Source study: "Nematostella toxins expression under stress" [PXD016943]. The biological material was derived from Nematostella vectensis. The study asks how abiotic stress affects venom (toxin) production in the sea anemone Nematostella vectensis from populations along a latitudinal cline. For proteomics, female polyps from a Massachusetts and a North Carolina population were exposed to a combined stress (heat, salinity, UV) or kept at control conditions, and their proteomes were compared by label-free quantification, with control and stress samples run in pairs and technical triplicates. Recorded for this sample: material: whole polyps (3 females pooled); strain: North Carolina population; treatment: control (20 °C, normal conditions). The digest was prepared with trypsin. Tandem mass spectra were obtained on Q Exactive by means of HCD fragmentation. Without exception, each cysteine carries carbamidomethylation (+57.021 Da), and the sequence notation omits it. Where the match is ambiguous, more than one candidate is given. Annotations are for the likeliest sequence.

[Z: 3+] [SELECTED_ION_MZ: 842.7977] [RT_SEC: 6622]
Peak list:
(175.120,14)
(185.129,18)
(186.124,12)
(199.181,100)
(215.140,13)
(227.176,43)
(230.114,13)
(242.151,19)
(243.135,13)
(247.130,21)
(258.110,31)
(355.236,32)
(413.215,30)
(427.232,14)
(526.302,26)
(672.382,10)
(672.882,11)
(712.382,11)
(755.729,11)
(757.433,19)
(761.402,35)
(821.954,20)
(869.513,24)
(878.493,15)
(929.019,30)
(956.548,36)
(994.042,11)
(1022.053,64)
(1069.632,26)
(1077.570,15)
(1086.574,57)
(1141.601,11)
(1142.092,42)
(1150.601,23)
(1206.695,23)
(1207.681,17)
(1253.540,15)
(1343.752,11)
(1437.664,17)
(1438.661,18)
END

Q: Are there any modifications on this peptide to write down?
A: No, there is none to report.

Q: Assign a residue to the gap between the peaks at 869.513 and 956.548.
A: The residue matching the gap of 87.035 is serine (S), residue mass 87.032.

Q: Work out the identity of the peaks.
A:
  199.181 a2
  1022.053 y18 2+
  1086.574 y19 2+
  227.176 b2
  1142.092 y20-NH3 2+
  956.548 y8
  355.236 b3
  258.110 int. QE
  929.019 y16 2+
  1069.632 y9
  869.513 y7
  1206.695 y10
  1150.601 y20 2+
  821.954 y14 2+
  757.433 y13 2+
  242.151 int. LQ
  1077.570 y19-H2O 2+
  878.493 y15 2+
  175.120 y1
  230.114 int. QE-CO
  215.140 int. TI
  243.135 int. IE
  672.882 y11 2+ isotope
  1343.752 y11
  1141.601 y20-H2O 2+
  672.382 y11 2+

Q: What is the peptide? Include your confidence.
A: LLQEGETIEGLHHLSPEELLLR
Assignment confidence: 0.99

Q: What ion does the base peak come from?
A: The peak at m/z 199.181 is assigned to a2, which represents the first 2 residues (LL), charge 1+, minus CO.